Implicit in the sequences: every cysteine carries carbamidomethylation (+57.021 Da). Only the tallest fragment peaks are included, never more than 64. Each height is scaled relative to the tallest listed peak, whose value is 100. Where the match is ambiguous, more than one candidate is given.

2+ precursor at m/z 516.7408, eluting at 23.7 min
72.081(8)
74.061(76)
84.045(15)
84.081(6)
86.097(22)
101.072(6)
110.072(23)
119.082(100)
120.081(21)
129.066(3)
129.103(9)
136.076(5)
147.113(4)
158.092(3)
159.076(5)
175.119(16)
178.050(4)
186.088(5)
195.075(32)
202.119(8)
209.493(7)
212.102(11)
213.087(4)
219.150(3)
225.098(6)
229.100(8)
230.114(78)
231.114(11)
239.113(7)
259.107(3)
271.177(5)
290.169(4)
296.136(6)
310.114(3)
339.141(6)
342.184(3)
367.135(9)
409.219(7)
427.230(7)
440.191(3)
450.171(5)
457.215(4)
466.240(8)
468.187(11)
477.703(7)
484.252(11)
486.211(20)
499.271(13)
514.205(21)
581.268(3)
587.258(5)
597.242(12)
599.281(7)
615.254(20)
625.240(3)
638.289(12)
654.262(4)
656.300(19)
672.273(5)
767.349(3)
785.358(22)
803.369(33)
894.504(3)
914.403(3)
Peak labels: y3 +TGL (290.169); y4 +H (427.230); y5 +G (484.252); y6 +D (599.281); y7 +G (656.300); y8 +F (803.369); b2 +TQ (230.114); y4-H2O (409.219); y5-H2O (466.240); y6-H2O (581.268); y7-H2O (638.289); y8-H2O (785.358); y9-NH3 (914.403); y9-H2O 2+ (457.215); b2-H2O (212.102); b2-NH3 (213.087); a1 (74.061); a2 (202.119); internal TG (159.076); internal HT (239.113); internal GHT (296.136); internal DGH (310.114); internal GDGH (367.135); imm Q-NH3 (84.045); imm L/I (86.097); imm Q (101.072); imm H (110.072); imm F (120.081)
Proposed peptide: TQFGDGHTGL
ID confidence: 0.99
Mods: none | Molecular formula: C44H65N13O16 | Error: -0.2 ppm | Order not fixed by the main ion series: T1-Q2, T8-L10

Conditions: The sample material stems from Ursus arctos arctos. Sample details: material: blood plasma (EDTA); extract: 50K MWCO filter permeate. Peptides were produced with trypsin as the protease. Run on Q Exactive HF, fragmented with HCD.